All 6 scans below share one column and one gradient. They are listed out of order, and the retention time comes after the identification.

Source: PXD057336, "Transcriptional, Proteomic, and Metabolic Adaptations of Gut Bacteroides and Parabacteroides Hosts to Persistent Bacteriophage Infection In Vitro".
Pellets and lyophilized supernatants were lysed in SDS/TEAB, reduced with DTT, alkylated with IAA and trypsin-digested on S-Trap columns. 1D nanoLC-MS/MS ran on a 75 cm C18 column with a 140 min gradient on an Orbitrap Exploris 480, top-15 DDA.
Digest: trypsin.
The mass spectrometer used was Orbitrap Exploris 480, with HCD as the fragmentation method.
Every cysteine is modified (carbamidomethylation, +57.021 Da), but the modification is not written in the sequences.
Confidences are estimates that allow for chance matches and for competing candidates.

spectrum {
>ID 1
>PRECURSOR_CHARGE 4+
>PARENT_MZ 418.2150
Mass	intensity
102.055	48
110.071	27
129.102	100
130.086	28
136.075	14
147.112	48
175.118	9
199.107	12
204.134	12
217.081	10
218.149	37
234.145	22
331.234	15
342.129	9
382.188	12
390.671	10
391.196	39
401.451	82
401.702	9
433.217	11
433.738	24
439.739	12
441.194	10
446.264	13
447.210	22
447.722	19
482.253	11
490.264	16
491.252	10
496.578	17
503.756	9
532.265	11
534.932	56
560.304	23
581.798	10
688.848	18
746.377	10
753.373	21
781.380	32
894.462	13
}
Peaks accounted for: 147.112 [y1 +K], 218.149 [y2 +A], 331.234 [y3 +I], 446.264 [y4 +D], 560.304 [y5 +N], 781.380 [b7], 391.196 [b7^2], 894.462 [b8 +I], 491.252 [b9^2 +S], 447.210 [b12^3 +END], 129.102 [y1-H2O], 130.086 [y1-NH3], 382.188 [b7-H2O^2], 482.253 [b9-H2O^2], 753.373 [b14-H2O^2], 102.055 [immonium E], 110.071 [immonium H]
Best candidate: KVHEETGISENDIAK, 99%
RT: 38.2 min

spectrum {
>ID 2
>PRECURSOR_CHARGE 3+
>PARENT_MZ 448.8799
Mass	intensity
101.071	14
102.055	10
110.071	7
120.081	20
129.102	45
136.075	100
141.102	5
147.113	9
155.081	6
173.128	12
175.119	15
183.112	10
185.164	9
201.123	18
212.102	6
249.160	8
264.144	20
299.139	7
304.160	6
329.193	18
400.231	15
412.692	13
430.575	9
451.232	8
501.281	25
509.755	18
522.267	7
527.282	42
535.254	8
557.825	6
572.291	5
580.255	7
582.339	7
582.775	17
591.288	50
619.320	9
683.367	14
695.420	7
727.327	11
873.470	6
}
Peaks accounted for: 175.119 [y1 +R], 304.160 [y2 +E], 451.232 [y3 +F], 522.267 [y4 +A], 509.755 [y8^2], 591.288 [y9^2 +Y], 582.775 [y9-NH3^2], 299.139 [a2], 102.055 [immonium E], 120.081 [immonium F], 136.075 [immonium Y]
Best candidate: YYRPENAFER, 99%
RT: 45.7 min

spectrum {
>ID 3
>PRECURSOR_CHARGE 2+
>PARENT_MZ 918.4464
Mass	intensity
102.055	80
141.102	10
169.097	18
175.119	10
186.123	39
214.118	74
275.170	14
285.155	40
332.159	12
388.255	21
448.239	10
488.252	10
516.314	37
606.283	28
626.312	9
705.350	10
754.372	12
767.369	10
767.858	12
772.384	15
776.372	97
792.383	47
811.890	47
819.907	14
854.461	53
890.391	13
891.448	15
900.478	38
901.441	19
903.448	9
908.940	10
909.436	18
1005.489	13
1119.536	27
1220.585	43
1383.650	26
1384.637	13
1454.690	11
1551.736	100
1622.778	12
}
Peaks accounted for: 175.119 [y1 +R], 606.283 [y6], 705.350 [y7 +V], 792.383 [y8 +S], 891.448 [y9 +V], 1005.489 [y10 +N], 1119.536 [y11 +N], 1220.585 [y12 +T], 1383.650 [y13 +Y], 1454.690 [y14 +A], 1551.736 [y15 +P], 776.372 [y15^2], 1622.778 [y16 +A], 811.890 [y16^2], 214.118 [b2 +NV], 285.155 [b3 +A], 767.369 [y15-H2O^2], 767.858 [y15-NH3^2], 186.123 [a2], 909.436 [parent-H2O^2], 141.102 [int. AP-CO], 169.097 [int. AP], 332.159 [int. PAY], 102.055 [immonium E]
Best candidate: NVAPAYTNNVSVSGGTER, 99%
RT: 51.0 min

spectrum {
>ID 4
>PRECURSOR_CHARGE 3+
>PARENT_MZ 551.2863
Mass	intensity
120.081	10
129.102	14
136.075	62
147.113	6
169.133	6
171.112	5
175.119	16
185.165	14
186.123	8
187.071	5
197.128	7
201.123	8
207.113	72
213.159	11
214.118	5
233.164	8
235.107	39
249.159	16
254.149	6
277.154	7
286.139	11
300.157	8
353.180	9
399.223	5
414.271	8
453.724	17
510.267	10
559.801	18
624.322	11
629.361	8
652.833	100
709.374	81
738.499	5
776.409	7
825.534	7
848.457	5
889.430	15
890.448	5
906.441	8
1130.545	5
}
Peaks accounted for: 175.119 [y1 +R], 906.441 [y7], 453.724 [y7^2], 510.267 [y8^2 +L], 559.801 [y9^2 +V], 624.322 [y10^2 +E], 652.833 [y11^2 +G], 709.374 [y12^2 +L], 235.107 [b2 +AY], 207.113 [a2], 171.112 [int. LG], 185.165 [int. VL-CO], 187.071 [int. GE], 213.159 [int. VL], 249.159 [int. YL-CO], 277.154 [int. YL], 286.139 [int. GEV], 300.157 [int. LGE], 399.223 [int. LGEV], 120.081 [immonium F], 136.075 [immonium Y]
Best candidate: AYLGEVLPTFDRDR, 99%
RT: 76.3 min

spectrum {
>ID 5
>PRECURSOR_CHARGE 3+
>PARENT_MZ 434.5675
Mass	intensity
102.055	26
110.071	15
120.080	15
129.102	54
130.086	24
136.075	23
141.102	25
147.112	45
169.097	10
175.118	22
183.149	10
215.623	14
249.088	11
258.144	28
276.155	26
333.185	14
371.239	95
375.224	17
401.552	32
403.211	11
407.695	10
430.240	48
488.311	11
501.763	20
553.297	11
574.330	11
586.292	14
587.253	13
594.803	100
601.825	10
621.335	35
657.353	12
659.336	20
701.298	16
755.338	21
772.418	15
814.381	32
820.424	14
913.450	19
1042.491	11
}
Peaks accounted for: 147.112 [y1 +K], 276.155 [y2 +E], 375.224 [y3 +V], 488.311 [y4 +L], 501.763 [y8^2], 594.803 [y9^2 +W], 814.381 [b6], 407.695 [b6^2], 129.102 [y1-H2O], 130.086 [y1-NH3], 258.144 [y2-H2O], 586.292 [y9-NH3^2], 102.055 [immonium E]
Best candidate: LWRDNELVEK, 99%
RT: 49.2 min

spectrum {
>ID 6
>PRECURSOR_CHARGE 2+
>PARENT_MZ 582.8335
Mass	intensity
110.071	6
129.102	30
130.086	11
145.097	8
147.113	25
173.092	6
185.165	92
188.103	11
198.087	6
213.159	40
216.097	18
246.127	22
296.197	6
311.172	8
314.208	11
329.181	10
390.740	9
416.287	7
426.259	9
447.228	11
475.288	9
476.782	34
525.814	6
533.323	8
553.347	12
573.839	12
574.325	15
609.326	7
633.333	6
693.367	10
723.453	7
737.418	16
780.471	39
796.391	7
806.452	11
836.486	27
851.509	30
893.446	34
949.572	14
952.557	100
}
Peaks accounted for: 147.113 [y1 +K], 609.326 [y5], 737.418 [y6 +K], 836.486 [y7 +V], 949.572 [y8 +I], 475.288 [y8^2], 525.814 [y9^2 +T], 216.097 [b2 +NT], 329.181 [b3 +I], 129.102 [y1-H2O], 130.086 [y1-NH3], 198.087 [b2-H2O], 311.172 [b3-H2O], 188.103 [a2], 574.325 [parent-NH3^2]
Best candidate: NTIVKDFTVK, 99%
Probable co-eluting peptide: VITAGGIHGVIK, 2+, precursor 582.86. Ions: 213.159 [b2], 314.208 [b3], 416.287 [y4], 553.347 [y5], 723.453 [y7], 780.471 [y8], 806.452 [b9], 851.509 [y9], 952.557 [y10]
RT: 49.6 min